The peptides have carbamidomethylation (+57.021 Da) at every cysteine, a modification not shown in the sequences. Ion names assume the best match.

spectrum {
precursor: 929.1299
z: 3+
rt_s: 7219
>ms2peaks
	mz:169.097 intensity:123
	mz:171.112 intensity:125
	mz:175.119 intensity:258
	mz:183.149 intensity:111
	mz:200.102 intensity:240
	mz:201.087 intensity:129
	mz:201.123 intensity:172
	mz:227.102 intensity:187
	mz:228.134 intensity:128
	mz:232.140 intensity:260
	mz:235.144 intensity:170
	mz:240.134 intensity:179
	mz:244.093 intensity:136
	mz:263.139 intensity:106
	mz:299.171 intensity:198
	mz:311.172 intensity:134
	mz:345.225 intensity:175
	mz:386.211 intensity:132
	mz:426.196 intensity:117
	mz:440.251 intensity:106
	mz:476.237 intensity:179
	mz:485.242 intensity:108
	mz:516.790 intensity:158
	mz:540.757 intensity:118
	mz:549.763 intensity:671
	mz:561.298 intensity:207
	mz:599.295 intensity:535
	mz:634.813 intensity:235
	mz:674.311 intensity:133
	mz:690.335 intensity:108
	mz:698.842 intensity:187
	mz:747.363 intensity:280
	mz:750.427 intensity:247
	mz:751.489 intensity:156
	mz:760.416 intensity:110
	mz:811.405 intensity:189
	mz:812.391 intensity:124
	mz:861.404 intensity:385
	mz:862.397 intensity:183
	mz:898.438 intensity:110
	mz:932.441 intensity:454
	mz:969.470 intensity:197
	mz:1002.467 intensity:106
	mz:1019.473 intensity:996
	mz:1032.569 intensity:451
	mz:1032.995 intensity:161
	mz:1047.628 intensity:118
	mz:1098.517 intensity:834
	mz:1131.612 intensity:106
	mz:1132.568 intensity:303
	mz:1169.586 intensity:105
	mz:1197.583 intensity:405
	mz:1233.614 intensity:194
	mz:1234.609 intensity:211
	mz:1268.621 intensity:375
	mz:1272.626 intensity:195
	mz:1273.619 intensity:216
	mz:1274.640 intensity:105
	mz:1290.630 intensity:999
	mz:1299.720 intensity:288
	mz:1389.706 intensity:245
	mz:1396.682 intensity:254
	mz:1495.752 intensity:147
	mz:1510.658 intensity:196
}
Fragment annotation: y1 175.119; y2 232.140; y3 345.225; y5 561.298; y6 690.335; y7 747.363; y8 861.404; y9 932.441; y10 1019.473; y11 1132.568; y12 1233.614; y13 1290.630; y14 1389.706; b4 386.211; b8 811.405; b9 898.438; b10 969.470; b10++ 485.242; b11 1098.517; b11++ 549.763; b12 1197.583; b12++ 599.295; b13 1268.621; b13++ 634.813; b14 1396.682; b14++ 698.842; b15 1495.752; y13-H2O 1272.626; b10-H2O++ 476.237; b11-H2O++ 540.757; a12 1169.586; internal-VA 171.112; internal-AQ 200.102; internal-AE 201.087; internal-IS 201.123; internal-QV 228.134; internal-VAQ 299.171; internal-PVN 311.172; internal-PVND 426.196; y12 iso1 1234.609; y13-H2O iso1 1273.619
Potential peptides:
- AASRPVNDSAEVAQVGTISANGESEIGR, probability 0.99
Modified residues: none; Monoisotopic mass: 2784.3638 Da; Precursor error: +1.5 ppm; Intensity explained: 75%; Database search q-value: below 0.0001; Precursor neutral mass: 2784.368 Da; Order not fixed by the main ion series: A1-R4, P5-D8, S24-E25

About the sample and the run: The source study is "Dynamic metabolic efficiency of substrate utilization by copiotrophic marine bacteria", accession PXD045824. Organisms in this study: Alteromonas macleodii and Ruegeria pomeroyi DSS-3. Digestion was done with trypsin. These spectra were measured on Orbitrap Fusion.